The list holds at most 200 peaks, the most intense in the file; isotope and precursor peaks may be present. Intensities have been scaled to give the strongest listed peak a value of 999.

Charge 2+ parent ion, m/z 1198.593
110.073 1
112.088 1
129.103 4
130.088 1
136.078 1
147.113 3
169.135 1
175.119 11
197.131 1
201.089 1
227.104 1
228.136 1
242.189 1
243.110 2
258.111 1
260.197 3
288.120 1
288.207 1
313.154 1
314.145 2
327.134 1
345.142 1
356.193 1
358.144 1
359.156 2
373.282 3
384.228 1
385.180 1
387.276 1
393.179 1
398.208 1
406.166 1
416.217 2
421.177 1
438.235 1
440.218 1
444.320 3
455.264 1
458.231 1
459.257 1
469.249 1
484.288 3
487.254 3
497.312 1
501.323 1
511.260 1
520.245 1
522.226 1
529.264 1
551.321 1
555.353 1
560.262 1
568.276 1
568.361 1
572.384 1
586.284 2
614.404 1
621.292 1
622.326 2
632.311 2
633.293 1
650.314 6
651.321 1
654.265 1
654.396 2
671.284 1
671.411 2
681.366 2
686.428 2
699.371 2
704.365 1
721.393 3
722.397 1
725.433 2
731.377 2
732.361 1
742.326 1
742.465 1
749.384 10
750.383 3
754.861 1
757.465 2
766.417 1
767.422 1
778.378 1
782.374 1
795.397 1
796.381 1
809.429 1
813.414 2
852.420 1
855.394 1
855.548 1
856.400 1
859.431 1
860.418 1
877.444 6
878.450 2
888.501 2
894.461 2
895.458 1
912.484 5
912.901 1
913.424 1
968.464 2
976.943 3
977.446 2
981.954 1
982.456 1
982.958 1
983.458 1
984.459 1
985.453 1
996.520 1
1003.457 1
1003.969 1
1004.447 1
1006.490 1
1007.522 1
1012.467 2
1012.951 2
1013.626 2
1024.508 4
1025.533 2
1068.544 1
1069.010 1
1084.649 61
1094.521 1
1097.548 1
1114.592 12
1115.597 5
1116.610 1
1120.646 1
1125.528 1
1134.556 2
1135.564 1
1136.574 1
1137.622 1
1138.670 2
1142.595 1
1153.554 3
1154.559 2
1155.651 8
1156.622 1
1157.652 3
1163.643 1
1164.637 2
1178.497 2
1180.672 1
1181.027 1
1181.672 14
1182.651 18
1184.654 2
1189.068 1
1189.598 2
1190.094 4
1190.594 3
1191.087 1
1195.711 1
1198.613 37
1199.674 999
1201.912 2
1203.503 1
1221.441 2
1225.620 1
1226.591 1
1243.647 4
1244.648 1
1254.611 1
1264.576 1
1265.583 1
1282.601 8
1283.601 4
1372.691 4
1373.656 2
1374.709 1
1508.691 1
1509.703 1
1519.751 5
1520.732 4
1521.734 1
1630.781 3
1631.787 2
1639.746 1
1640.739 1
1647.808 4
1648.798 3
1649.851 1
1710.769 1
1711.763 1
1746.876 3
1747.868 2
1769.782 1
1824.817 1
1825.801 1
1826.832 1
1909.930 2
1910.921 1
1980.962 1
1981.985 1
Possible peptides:
* KTGEAYVQFEEPEMANQALLK - 0.99
Modifications: none
Bond coverage: 17 of 20
Source protein: G-rich sequence factor 1 (GRSF1, Q12849)
Taxon: Homo sapiens
Explained peaks:
- 1114.592: y10
- 749.384: b7
- 1282.601: b11
- 877.444: b8
- 650.314: b6
- 1115.597: y10 13C
- 1519.751: y13
- 1372.691: y12
- 1647.808: y14
- 129.103: y1-H2O
- 1190.094: precursor-H2O 2+ 13C
- 1283.601: b11 13C
- 1024.508: b9
- 1243.647: y11
- 1746.876: y15
- 1153.554: b10
- 1630.781: y14-NH3
- 444.320: y4
- 750.383: b7 13C
- 487.254: b5
- 373.282: y3
- 260.197: y2
- 147.113: y1
- 721.393: a7
- 1648.798: y14 13C
- 976.943: b17 2+
- 1190.594: precursor-H2O 2+ 13C2
- 1189.598: precursor-H2O 2+
- 757.465: y7
- 686.428: y6
- 977.446: b17 2+ 13C
- 1012.467: b18 2+
- 1747.868: y15 13C
- 888.501: y8
- 878.450: b8 13C
- 1631.787: y14-NH3 13C
- 1154.559: b10 13C
- 1909.930: y16
- 1134.556: y20 2+
- 416.217: b4
- 359.156: internal TGEA
- 622.326: y11 2+
- 632.311: b6-H2O
- 314.145: internal ANQ
- 731.377: b7-H2O
- 1244.648: y11 13C
- 859.431: b8-H2O
- 258.111: internal GEA
- 1710.769: b15
- 568.276: b10-H2O 2+
- 1508.691: b13
- 1639.746: b14
- 1910.921: y16 13C
- 860.418: b8-NH3
- 130.088: y1-NH3
- 651.321: b6 13C
- 1225.620: y11-H2O
- 572.384: y5
- 421.177: internal GEAY
- 722.397: a7 13C
- 1265.583: b11-NH3
- 1226.591: y11-NH3
- 136.078: Imm-Y
- 732.361: b7-NH3
- 1980.962: y17
- 1006.490: b9-H2O
- 1191.087: precursor-H2O 2+ 13C3
- 633.293: b6-NH3
- 1264.576: b11-H2O
- 555.353: y5-NH3
- 398.208: b4-H2O
- 671.284: internal PEMANQ
- 1509.703: b13 13C
- 1003.457: b18-H2O 2+
- 1640.739: b14 13C
- 912.901: b16 2+
- 288.120: internal TGE
- 459.257: a5
- 1125.528: b20 2+
- 1069.010: b19 2+
- 996.520: a9
- 1711.763: b15 13C
- 242.189: y2-H2O
- 358.144: internal PEM
- 1824.817: b16
- 1254.611: a11
- 406.166: internal FEE
- 469.249: b5-H2O
- 754.861: b13 2+

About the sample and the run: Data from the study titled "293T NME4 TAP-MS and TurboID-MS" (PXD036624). Species sampled: Homo sapiens. Sample conditions: strain: HEK293T; material: cells; treatment: bait: NME4. Proteins were cut into peptides with trypsin. Measured on Q Exactive HF (HCD).